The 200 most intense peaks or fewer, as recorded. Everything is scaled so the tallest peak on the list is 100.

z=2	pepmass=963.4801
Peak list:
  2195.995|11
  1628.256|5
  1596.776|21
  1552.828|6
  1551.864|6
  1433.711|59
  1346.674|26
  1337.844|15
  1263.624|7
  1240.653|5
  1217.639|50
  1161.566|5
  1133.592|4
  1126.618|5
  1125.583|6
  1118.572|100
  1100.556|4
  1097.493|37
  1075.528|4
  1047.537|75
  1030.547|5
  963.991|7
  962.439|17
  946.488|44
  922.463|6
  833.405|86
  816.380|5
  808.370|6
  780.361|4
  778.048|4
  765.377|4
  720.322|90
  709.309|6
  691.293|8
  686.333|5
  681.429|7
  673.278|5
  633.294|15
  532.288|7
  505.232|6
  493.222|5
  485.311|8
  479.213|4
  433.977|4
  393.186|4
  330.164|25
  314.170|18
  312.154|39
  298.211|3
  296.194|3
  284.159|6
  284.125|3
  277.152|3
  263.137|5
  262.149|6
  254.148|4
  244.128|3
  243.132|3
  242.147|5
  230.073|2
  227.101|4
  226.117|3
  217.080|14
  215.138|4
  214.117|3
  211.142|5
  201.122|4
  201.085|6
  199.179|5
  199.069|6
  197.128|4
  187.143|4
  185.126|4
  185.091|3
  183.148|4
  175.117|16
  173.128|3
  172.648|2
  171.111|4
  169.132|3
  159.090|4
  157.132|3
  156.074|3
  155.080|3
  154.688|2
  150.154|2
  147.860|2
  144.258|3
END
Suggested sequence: DTIYSEVATLISQNESR
Posterior probability: 99%
Mods: none
Matched intensity: 70%
Bond coverage: 14 of 16
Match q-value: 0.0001
Source protein: Pericentriolar material 1 protein (PCM1, Q15154)
Organism: Homo sapiens
Interpreted peaks:
ion	m/z
internal VA	171.111
internal IS-28	173.128
y1	175.117
internal TI-28	187.143
internal TI-18	197.128
b2-18	199.069
internal IS	201.122
internal TI	215.138
b2	217.080
y2	262.149
internal IY	277.152
b3-18	312.154
b3	330.164
internal YSEV	479.213
b4	493.222
y4	505.232
y5	633.294
b6-18	691.293
y6	720.322
b7	808.370
y7-17	816.380
y7	833.405
y8	946.488
y9	1047.537
b10-18	1075.528
y10-18	1100.556
y10	1118.572
y11	1217.639
y12	1346.674
y13	1433.711
y14	1596.776

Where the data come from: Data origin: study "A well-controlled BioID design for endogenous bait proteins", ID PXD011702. This sample is of Homo sapiens origin. The sample: strain: HCT116; material: cells; treatment: doxorubicin and biotin; dose: doxorubicin 1 µM; biotin 50 µM; time: 24 h; medium: McCoy's 5A with dialyzed FBS; extract: streptavidin enrichment of biotinylated proteins. Proteins were proteolysed with trypsin. Mass spectrometer: Q Exactive. Fragment peaks have been charge-reduced to 1+ wherever their charge could be determined.